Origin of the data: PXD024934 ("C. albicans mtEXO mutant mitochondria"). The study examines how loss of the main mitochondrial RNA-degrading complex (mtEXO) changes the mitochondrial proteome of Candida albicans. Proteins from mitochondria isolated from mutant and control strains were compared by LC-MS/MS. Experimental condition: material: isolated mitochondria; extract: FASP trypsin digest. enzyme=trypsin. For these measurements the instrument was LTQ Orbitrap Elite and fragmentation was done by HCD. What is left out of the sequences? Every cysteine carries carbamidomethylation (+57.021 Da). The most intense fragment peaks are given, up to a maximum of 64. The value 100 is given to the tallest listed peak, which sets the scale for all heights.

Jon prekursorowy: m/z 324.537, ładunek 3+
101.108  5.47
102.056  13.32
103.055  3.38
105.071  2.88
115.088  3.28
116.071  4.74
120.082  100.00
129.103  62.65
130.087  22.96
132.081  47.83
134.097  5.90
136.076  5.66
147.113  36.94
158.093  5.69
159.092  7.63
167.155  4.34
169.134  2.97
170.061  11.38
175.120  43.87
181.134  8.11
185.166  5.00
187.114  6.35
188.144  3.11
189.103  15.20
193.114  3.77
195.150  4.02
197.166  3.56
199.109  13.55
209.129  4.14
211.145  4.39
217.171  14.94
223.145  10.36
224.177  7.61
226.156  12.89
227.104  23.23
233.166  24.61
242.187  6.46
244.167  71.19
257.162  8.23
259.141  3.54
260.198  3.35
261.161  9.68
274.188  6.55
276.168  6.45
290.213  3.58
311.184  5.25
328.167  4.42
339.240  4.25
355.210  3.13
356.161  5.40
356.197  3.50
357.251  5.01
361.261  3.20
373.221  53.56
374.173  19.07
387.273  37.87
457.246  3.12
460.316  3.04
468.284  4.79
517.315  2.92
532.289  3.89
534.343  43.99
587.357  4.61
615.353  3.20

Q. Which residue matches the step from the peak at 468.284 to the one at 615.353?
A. Gap: 147.069 | Match: phenylalanine (F) | Residue mass: 147.068

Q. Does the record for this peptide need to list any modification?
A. None to report.

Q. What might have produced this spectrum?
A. KLPEFIPK (secure)

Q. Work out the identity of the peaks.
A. 101.108 is a1 | 102.056 is imm(E) | 120.082 is imm(F) | 129.103 is y1-H2O | 130.087 is y1-NH3 | 147.113 is y1 | 224.177 is b2-H2O | 226.156 is y2-H2O | 242.187 is b2 | 244.167 is y2 | 339.240 is b3 | 356.161 is internal-PEF-H2O | 357.251 is y3 | 374.173 is internal-PEF | 468.284 is b4 | 587.357 is a5 | 615.353 is b5

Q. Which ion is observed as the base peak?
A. What appears at m/z 120.082 is imm(F), namely the immonium ion of phenylalanine.

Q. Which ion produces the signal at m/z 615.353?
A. The peak at m/z 615.353 comes from b5, that is, the first 5 residues (KLPEF), charge 1+.